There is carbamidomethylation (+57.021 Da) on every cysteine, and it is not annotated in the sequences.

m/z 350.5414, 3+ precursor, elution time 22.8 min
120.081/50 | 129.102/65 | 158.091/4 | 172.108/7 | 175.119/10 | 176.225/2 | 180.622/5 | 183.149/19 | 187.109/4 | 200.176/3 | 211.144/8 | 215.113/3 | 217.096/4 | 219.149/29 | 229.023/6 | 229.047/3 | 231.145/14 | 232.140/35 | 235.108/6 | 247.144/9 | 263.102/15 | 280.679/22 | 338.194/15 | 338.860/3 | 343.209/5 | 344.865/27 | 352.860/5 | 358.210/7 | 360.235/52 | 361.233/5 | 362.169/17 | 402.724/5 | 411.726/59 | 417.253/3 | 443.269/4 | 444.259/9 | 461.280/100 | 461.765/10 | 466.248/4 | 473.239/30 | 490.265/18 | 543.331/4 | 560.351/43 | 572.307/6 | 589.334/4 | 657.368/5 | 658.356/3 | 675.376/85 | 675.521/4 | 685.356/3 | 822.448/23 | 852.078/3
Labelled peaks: 175.119 = y1, 232.140 = y2, 360.235 = y3, 180.622 = y3^2+, 461.280 = y4, 231.145 = y4^2+, 560.351 = y5, 280.679 = y5^2+, 675.376 = y6, 338.194 = y6^2+, 822.448 = y7, 411.726 = y7^2+, 490.265 = b4, 589.334 = b5, 158.091 = y1-NH3, 215.113 = y2-NH3, 343.209 = y3-NH3, 172.108 = y3-NH3^2+, 443.269 = y4-H2O, 444.259 = y4-NH3, 657.368 = y6-H2O, 658.356 = y6-NH3, 402.724 = y7-H2O^2+, 211.144 = b2-NH3, 358.210 = b3-NH3, 473.239 = b4-NH3, 572.307 = b5-NH3, 200.176 = a2, 344.865 = precursor-NH3^3+, 219.149 = internal VF-CO, 235.108 = internal FD-CO, 247.144 = internal VF, 263.102 = internal FD, 362.169 = internal VFD, 120.081 = immonium F
Peptide matches: {"KVFDVTKGR": 0.99}
Modified residues: none
Elemental formula: C47H80N14O13
Theoretical neutral mass: 1048.6029 Da
Matched intensity: 83%
Bond coverage: 7 of 8
Protein match: Membrane-associated progesterone receptor component 1 (PGRMC1, O00264)
Position in protein: 96-104
Residues whose order the peaks leave open: K1-V2

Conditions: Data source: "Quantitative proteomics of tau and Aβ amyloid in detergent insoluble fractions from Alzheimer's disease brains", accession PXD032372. organism=Homo sapiens. Recorded for this sample: material: frontal cortex; clinical group: Alzheimer's disease. The sample was digested using Lys-N. The instrument was Orbitrap Eclipse, and the fragmentation method was HCD.